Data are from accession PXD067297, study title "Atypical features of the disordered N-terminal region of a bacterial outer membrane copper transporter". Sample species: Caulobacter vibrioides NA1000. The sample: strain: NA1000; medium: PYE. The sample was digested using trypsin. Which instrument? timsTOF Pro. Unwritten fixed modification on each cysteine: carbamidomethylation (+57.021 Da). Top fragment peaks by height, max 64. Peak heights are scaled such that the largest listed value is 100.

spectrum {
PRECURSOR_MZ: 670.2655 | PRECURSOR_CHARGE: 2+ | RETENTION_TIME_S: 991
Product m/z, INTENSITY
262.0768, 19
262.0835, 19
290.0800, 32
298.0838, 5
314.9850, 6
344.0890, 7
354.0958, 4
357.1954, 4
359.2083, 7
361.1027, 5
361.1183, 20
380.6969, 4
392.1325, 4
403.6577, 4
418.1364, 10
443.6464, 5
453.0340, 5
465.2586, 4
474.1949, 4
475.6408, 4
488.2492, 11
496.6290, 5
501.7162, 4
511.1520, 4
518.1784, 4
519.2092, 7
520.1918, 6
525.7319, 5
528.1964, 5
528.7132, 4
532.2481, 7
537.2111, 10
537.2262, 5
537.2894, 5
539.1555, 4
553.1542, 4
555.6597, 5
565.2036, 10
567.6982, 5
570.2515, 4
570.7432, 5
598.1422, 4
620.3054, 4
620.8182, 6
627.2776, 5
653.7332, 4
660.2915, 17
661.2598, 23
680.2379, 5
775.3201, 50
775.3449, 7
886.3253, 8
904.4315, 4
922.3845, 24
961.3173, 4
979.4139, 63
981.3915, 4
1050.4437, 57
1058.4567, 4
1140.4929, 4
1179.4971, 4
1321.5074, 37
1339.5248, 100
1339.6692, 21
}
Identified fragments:
ion	m/z
y3 +SPR	359.2083
y4 +E	488.2492
y6 +GD	660.2915
y7 +N[Deamidated]	775.3201
y8 +F	922.3845
y9 +G	979.4139
y10 +A	1050.4437
y10^2	525.7319
y11 +E	1179.4971
b2 +CE	290.0800
b3 +A	361.1183
b4 +G	418.1364
b5 +F	565.2036
b6 +N[Deamidated]	680.2379
a2	262.0835
a5	537.2111
parent-H2O^2	661.2598
parent	1339.5248
Possible identities:
1) CEAGFN[Deamidated]GDESPR, confident, 99%
Chemical formula: C53H78N16O23S | Error: +1.3 ppm | Matched intensity: 62% | Bond coverage: 8 of 11 | From protein: Penicillin-binding protein 1A (pbpY, A0A0H3C958) | Location: 604-615 | Species: Caulobacter vibrioides | Measured neutral mass: 1338.516 Da